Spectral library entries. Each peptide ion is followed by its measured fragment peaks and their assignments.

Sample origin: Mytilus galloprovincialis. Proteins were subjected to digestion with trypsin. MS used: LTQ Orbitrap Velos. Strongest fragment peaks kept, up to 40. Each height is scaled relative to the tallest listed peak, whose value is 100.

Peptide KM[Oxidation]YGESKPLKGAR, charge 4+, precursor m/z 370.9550
(129.102, 40)  (136.076, 18)[imm(Y)]  (158.092, 11)[y1-NH3]  (158.964, 12)  (167.118, 5)
(175.119, 28)[y1]  (183.149, 15)[int. PL-CO]  (195.112, 10)  (211.144, 5)[int. PL]  (212.139, 9)[b2-CH4SO]
(216.134, 8)[int. SK]  (219.113, 6)  (246.156, 6)[y2]  (247.108, 5)  (286.152, 5)[y3-NH3]
(286.183, 35)[y8+++]  (303.177, 60)[y3]  (321.208, 29)[y6++]  (350.698, 20)  (350.948, 14)
(354.954, 33)[prec-CH4SO++++]  (355.069, 8)  (355.205, 25)[prec-CH4SO++++ M+1]  (362.194, 9)  (362.444, 9)
(365.183, 14)  (366.452, 16)[prec-H2O++++]  (366.698, 100)[prec-NH3++++]  (366.948, 74)[prec-NH3++++ M+1]  (428.771, 17)[y8++]
(430.238, 7)  (431.272, 17)[y4]  (451.571, 8)[y12+++]  (493.292, 5)[y9++]  (496.220, 6)[b4]
(521.803, 9)[y10++]  (525.767, 10)[b9++]  (544.356, 9)[y5]  (625.264, 9)[b5]  (641.409, 17)[y6]
Probability: 99%

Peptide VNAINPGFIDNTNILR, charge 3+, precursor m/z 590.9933
(120.082, 23)[imm(F)]  (147.113, 16)  (155.082, 20)  (169.098, 14)  (171.077, 17)
(175.120, 48)[y1]  (189.088, 11)  (201.125, 11)  (212.105, 18)  (214.119, 57)[b2]
(216.099, 15)  (217.083, 19)  (223.109, 15)  (233.166, 24)  (285.156, 47)[b3]
(288.204, 14)[y2]  (294.182, 21)  (299.172, 15)[int. NAI]  (302.151, 14)[int. PGF]  (353.221, 13)
(512.285, 18)[b5]  (515.333, 15)[y4]  (554.335, 17)  (608.750, 15)  (616.376, 15)[y5]
(626.766, 26)  (644.721, 19)  (646.688, 12)  (664.702, 50)  (666.362, 12)[b7]
(680.687, 30)  (682.712, 100)  (698.700, 30)  (700.717, 17)  (730.424, 31)[y6]
(828.432, 18)[y7-NH3]  (845.450, 60)[y7]  (921.466, 13)  (958.540, 17)[y8]  (959.537, 20)[y8 M+1]
Probability: 99%

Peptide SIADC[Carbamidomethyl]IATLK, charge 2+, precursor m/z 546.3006
(136.076, 7)  (147.113, 9)[y1]  (159.092, 38)  (167.082, 7)  (170.061, 13)
(173.129, 100)[a2]  (175.120, 6)  (184.109, 7)  (187.087, 6)  (187.145, 48)
(199.181, 18)  (200.140, 6)  (201.124, 21)[b2]  (212.104, 35)  (215.140, 20)
(226.119, 8)  (227.082, 6)  (244.109, 7)  (246.128, 9)  (260.141, 14)
(260.198, 16)[y2]  (276.065, 8)  (288.135, 6)  (325.188, 14)  (347.103, 15)[int. ADC[Carbamidomethyl]]
(361.247, 10)[y3]  (430.721, 14)  (432.284, 10)[y4]  (454.267, 8)  (459.258, 15)
(471.294, 60)  (563.741, 9)  (634.360, 9)  (691.380, 36)  (705.398, 7)[y6]
(820.426, 10)[y7]  (866.411, 8)  (877.453, 22)  (891.463, 36)[y8]  (978.504, 7)
Probability: 99%

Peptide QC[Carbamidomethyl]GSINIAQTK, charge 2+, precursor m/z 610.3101
(129.066, 34)  (129.102, 19)[y1-H2O]  (147.113, 25)[y1]  (155.118, 18)  (173.128, 32)
(180.077, 17)  (181.061, 100)  (183.113, 23)  (184.107, 14)  (200.103, 17)
(200.139, 56)  (211.108, 15)  (212.103, 15)  (212.139, 20)  (218.060, 15)
(228.134, 55)  (230.150, 18)[y2-H2O]  (238.082, 25)  (240.134, 22)  (243.091, 82)
(244.075, 44)  (248.160, 47)[y2]  (271.086, 35)[b2-H2O]  (272.070, 51)[b2-NH3]  (285.009, 21)
(355.069, 19)  (358.208, 20)[y3-H2O]  (359.191, 31)[y3-NH3]  (376.218, 16)[y3]  (397.128, 19)
(398.112, 33)  (415.139, 18)[b4-H2O]  (416.121, 16)[b4-NH3]  (447.256, 47)[y4]  (560.338, 16)[y5]
(642.266, 45)[b6-H2O]  (674.383, 32)[y6]  (755.351, 17)[b7-H2O]  (826.385, 15)[b8-H2O]  (931.515, 17)[y9]
Probability: 99%

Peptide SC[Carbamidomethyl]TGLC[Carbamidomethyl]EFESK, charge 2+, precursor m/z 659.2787
(120.081, 32)[imm(F)]  (133.043, 44)[imm(C(cam))]  (143.118, 23)  (147.114, 25)[y1]  (157.061, 22)
(159.076, 21)  (161.038, 20)  (171.076, 37)  (171.113, 22)  (175.119, 46)
(181.062, 22)  (183.114, 20)  (196.008, 36)  (199.055, 51)  (199.071, 60)
(210.089, 25)  (213.033, 45)  (216.134, 22)[y2-H2O]  (220.075, 37)[a2]  (227.049, 20)
(231.112, 32)  (234.145, 100)[y2]  (240.135, 24)  (248.070, 63)[b2]  (249.124, 47)
(258.109, 30)  (262.086, 86)  (277.120, 20)  (290.081, 85)  (345.178, 44)[y3-H2O]
(363.187, 25)[y3]  (437.150, 31)[int. C[Carbamidomethyl]EF]  (510.254, 43)[y4]  (639.301, 19)[y5]  (677.627, 29)
(748.687, 29)  (750.711, 22)  (799.329, 57)[y6]  (969.439, 34)[y8]  (1070.479, 46)[y9]
Probability: 99%

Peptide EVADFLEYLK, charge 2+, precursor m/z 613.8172
(120.080, 23)[imm(F)]  (136.075, 17)[imm(Y)]  (138.090, 10)  (147.112, 12)[y1]  (156.101, 19)
(159.075, 6)  (183.111, 82)  (187.070, 20)  (201.122, 100)[a2]  (211.106, 11)[b2-H2O]
(215.137, 15)  (229.116, 8)[b2]  (233.163, 19)  (235.106, 52)  (243.132, 18)
(247.106, 10)  (249.158, 7)  (260.195, 15)[y2]  (261.157, 9)  (263.100, 14)
(265.116, 16)  (282.142, 7)[b3-H2O]  (293.109, 7)  (334.136, 16)[int. ADF]  (351.163, 8)
(390.200, 10)[int. FLE]  (397.168, 11)[b4-H2O]  (406.195, 8)[int. LEY]  (423.257, 16)[y3]  (552.297, 12)[y4]
(665.382, 10)[y5]  (668.708, 9)  (685.680, 6)  (686.714, 38)  (703.695, 6)
(704.719, 11)  (722.699, 7)  (812.451, 11)[y6]  (927.471, 7)[y7]  (998.506, 7)[y8]
Probability: 99%